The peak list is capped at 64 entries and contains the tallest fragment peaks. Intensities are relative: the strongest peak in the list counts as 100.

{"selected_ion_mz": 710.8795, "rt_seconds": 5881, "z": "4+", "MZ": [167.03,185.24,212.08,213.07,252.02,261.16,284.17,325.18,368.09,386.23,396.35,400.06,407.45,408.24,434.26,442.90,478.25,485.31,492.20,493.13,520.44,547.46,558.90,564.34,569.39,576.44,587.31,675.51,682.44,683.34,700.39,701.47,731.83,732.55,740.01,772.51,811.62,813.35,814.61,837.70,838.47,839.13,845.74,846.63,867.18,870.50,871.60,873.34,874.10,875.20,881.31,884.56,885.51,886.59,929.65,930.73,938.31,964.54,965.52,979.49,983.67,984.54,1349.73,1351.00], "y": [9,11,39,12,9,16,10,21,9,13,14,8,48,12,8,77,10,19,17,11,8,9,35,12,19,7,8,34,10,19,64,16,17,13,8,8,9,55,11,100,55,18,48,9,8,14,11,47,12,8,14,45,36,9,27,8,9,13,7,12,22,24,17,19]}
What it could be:
1. [Carbamidomethyl]-HGFTSLLAVIAPNLPC[Carbamidomethyl]KPNTLMFNK, probability 0.65
2. something else, probability 0.35
Neutral mass: 2839.489 Da
Peak identities: {"y2": 261.16, "y3": 408.24, "y7++": 434.26, "y8": 964.54, "y11": 1349.73, "y11++": 675.51, "y12++": 731.83, "y14++": 837.70, "y14+++": 558.90, "y15++": 873.34, "y16++": 929.65, "b2": 252.02, "b5": 587.31, "b6": 700.39, "b7": 813.35, "b7++": 407.45, "b8": 884.56, "b8++": 442.90, "b9": 983.67, "y15-H2O+++": 576.44, "b5-H2O": 569.39, "b6-H2O": 682.44, "b6 iso1": 701.47}

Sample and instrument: The biological source of the sample is Methylorubrum extorquens PA1. The enzyme used for digestion was trypsin. Note that the data were acquired on Orbitrap Fusion with HCD fragmentation. Fragment tolerance: 0.5 m/z.